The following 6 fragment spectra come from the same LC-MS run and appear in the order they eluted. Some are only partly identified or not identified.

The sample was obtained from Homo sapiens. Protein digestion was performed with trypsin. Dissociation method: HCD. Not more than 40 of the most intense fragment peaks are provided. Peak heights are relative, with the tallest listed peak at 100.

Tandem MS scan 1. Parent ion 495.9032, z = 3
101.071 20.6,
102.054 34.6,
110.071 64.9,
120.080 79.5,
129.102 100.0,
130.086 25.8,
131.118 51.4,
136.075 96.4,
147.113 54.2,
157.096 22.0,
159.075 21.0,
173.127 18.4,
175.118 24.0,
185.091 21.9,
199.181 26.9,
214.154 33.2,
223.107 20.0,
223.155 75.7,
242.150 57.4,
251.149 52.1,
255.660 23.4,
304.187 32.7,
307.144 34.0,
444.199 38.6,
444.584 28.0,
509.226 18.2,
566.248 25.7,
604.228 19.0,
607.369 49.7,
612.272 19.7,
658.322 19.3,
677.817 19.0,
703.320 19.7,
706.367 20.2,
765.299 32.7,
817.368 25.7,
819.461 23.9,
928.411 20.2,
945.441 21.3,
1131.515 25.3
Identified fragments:
| m/z | ion |
|---|---|
| 147.113 | y1 |
| 307.144 | y2 |
| 444.199 | y3 |
| 242.150 | b2 |
| 129.102 | y1-H2O |
| 130.086 | y1-NH3 |
| 214.154 | a2 |
| 101.071 | imm. Q |
| 110.071 | imm. H |
Best candidate: LQIN(+0.98)AQNC(+57.02)VHC(+57.02)K
Probability: 30%
Other possibilities: LQINAQN(+0.98)C(+57.02)VHC(+57.02)K (confidence 25%); LQINAQNC(+57.02)VHC(+57.02)K via the M+1 peak (confidence 20%); LQINAQ(+0.98)NC(+57.02)VHC(+57.02)K (confidence 15%)

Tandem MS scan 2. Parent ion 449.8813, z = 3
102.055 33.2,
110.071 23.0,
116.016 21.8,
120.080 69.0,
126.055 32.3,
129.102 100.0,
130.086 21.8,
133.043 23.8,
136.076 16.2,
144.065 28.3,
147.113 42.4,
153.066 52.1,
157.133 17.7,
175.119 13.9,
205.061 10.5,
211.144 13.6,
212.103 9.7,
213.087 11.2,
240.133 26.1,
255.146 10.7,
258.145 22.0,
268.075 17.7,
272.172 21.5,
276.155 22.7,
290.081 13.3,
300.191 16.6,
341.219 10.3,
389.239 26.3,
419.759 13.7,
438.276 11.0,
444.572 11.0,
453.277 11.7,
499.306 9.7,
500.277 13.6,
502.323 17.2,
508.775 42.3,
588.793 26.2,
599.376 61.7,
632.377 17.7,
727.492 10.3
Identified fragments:
| m/z | ion |
|---|---|
| 147.113 | y1 |
| 276.155 | y2 |
| 389.239 | y3 |
| 502.323 | y4 |
| 599.376 | y5 |
| 300.191 | y5++ |
| 508.775 | y8++ |
| 588.793 | y9++ |
| 129.102 | y1-H2O |
| 130.086 | y1-NH3 |
| 258.145 | y2-H2O |
| 419.759 | y7-H2O++ |
| 144.065 | a1 |
| 102.055 | imm. E |
| 133.043 | imm. C(cam) |
Best candidate: (+42.01)-EC(+57.02)C(+57.02)EKPLLEK
Probability: 99%
Precursor error: +0.8 ppm; Intensity explained: 51%

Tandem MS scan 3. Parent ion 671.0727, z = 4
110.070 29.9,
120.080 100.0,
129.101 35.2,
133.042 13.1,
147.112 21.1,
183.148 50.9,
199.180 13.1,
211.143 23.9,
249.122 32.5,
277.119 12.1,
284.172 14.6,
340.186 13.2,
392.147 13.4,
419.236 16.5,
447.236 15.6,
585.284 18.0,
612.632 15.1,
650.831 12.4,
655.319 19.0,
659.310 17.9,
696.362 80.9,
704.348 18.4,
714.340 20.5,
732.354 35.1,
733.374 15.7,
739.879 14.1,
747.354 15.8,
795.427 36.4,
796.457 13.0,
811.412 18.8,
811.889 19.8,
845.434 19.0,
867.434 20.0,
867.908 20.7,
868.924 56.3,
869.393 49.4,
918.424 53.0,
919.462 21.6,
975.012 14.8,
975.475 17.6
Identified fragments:
| m/z | ion |
|---|---|
| 147.112 | y1 |
| 284.172 | y2 |
| 447.236 | y3 |
| 659.310 | y5 |
| 918.424 | y7 |
| 747.354 | y12++ |
| 811.889 | y13++ |
| 869.393 | y14++ |
| 975.475 | y16++ |
| 211.143 | b2 |
| 340.186 | b3 |
| 585.284 | b6 |
| 732.354 | b7 |
| 845.434 | b8 |
| 129.101 | y1-H2O |
| 714.340 | b7-H2O |
| 183.148 | a2 |
| 110.070 | imm. H |
| 120.080 | imm. F |
| 133.042 | imm. C(cam) |
Best candidate: PLEGTSFIVDQ(+0.98)ANRPHC(+57.02)VPDYHK
Probability: 90%
Other possibilities: PLEGTSFIVDQAN(+0.98)RPHC(+57.02)VPDYHK (confidence 5%)
Precursor error: -3.2 ppm; Intensity explained: 56%

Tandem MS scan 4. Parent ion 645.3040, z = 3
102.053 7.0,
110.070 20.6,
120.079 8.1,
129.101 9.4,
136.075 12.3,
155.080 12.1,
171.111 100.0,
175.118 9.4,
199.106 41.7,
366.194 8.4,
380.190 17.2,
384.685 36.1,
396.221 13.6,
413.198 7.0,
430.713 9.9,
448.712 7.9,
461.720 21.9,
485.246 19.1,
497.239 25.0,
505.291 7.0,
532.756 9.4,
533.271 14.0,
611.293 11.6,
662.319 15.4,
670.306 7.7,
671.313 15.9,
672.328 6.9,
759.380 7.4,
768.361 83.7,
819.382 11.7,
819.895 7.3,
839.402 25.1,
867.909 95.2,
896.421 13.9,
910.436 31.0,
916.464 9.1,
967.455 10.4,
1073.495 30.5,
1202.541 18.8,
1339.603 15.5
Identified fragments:
| m/z | ion |
|---|---|
| 175.118 | y1 |
| 485.246 | y3 |
| 671.313 | y5 |
| 768.361 | y6 |
| 384.685 | y6++ |
| 839.402 | y7 |
| 910.436 | y8 |
| 1073.495 | y9 |
| 1202.541 | y10 |
| 1339.603 | y11 |
| 670.306 | y11++ |
| 819.382 | y14++ |
| 867.909 | y15++ |
| 611.293 | y16+++ |
| 199.106 | b2 |
| 366.194 | b7++ |
| 430.713 | b8++ |
| 171.111 | a2 |
| 155.080 | PG internal |
| 396.221 | PGLQ internal |
| 662.319 | PGLQHE internal |
| 102.053 | imm. E |
| 110.070 | imm. H |
| 120.079 | imm. F |
| 136.075 | imm. Y |
Best candidate: TPPGLQHEYAAPADYFR via the M+1 peak
Probability: 90%
Intensity explained: 79%

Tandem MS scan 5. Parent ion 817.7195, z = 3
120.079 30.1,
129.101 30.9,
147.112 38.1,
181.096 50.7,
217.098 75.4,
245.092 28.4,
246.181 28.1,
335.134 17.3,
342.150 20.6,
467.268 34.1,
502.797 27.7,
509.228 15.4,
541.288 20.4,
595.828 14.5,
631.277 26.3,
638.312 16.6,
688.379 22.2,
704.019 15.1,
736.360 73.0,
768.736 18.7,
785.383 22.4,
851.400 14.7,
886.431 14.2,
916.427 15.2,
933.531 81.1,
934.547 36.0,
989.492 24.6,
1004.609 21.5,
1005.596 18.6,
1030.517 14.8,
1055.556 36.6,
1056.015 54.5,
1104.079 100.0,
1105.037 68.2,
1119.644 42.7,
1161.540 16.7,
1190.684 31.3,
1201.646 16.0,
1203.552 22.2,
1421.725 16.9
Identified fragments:
| m/z | ion |
|---|---|
| 147.112 | y1 |
| 246.181 | y2 |
| 933.531 | y8 |
| 467.268 | y8++ |
| 502.797 | y9++ |
| 595.828 | y11++ |
| 736.360 | y20+++ |
| 245.092 | b2 |
| 342.150 | b3 |
| 129.101 | y1-H2O |
| 181.096 | b2-CH4SO |
| 217.098 | a2 |
| 120.079 | imm. F |
Best candidate: M(+15.99)PPPQAFTC(+57.02)NTADAPSKDIFVK
Probability: 90%
Precursor error: -9.9 ppm; Intensity explained: 42%

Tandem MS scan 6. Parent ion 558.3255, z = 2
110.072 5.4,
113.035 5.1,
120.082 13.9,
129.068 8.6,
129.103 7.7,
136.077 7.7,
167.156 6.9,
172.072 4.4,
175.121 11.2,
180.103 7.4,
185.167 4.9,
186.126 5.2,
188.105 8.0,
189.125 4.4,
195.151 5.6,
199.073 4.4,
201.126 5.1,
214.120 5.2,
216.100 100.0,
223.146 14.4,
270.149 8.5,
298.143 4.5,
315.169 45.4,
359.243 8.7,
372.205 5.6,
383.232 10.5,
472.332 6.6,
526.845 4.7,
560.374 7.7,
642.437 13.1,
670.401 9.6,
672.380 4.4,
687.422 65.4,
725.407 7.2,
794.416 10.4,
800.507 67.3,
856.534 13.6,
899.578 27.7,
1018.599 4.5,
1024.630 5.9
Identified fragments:
| m/z | ion |
|---|---|
| 175.121 | y1 |
| 359.243 | y3 |
| 472.332 | y4 |
| 687.422 | y6 |
| 800.507 | y7 |
| 899.578 | y8 |
| 216.100 | b2 |
| 315.169 | b3 |
| 670.401 | y6-NH3 |
| 199.073 | b2-NH3 |
| 298.143 | b3-NH3 |
| 188.105 | a2 |
| 186.126 | NV-CO internal |
| 201.126 | SL internal |
| 214.120 | NV internal |
Best candidate: TNVIQSLLAR via the M+1 peak
Probability: 90%
Intensity explained: 66%